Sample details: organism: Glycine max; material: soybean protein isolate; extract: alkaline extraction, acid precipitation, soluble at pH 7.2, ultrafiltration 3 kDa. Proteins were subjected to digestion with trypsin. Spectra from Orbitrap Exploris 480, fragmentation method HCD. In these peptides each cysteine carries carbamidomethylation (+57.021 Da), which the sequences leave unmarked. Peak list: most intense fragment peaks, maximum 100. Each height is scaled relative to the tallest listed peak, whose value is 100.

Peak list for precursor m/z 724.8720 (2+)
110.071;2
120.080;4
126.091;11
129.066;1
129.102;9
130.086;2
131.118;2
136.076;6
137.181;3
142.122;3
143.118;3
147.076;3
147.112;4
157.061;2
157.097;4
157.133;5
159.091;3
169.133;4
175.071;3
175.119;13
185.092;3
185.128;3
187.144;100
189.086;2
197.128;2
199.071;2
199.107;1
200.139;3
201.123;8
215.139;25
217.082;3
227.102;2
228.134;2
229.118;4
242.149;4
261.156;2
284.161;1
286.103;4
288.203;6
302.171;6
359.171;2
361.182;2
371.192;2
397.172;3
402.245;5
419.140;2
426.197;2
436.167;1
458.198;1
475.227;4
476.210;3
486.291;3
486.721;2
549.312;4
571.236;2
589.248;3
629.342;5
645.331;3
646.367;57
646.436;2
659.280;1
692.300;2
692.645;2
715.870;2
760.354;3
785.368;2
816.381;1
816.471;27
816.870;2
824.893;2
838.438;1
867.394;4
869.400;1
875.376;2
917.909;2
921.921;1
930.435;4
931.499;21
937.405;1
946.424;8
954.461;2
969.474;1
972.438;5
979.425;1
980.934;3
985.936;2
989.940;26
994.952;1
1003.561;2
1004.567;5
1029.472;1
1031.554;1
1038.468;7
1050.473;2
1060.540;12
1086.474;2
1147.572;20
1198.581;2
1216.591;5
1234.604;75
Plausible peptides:
#1 TISSEDK[+42.0106]PFNLR, 90%
Molecular formula: C63H101N17O22
Matched intensity: 68%
Bond coverage: 10 of 11
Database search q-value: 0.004
Precursor neutral mass: 1447.729 Da
Residues whose order the peaks leave open: T1-I2
Marked peaks:
ion	m/z
imm(F)	120.080
imm(K(ac)-NH3)	126.091
imm(K(ac))	143.118
internal SS-CO	147.076
internal SS-H2O	157.061
internal SS	175.071
y1	175.119
a2	187.144
internal SE-CO	189.086
b2-H2O	197.128
internal SE-H2O	199.071
internal NL-CO	200.139
internal IS	201.123
b2	215.139
internal SE	217.082
internal NL	228.134
b3-H2O	284.161
y2	288.203
b3	302.171
internal PFN	359.171
b4-H2O	371.192
y3	402.245
internal SSED	419.140
y4	549.312
y5-NH3	629.342
y5	646.367
parent-H2O++	715.870
b7-H2O	785.368
y6	816.471
y7	931.499
y8	1060.540
y9	1147.572
y10-H2O	1216.591
y10	1234.604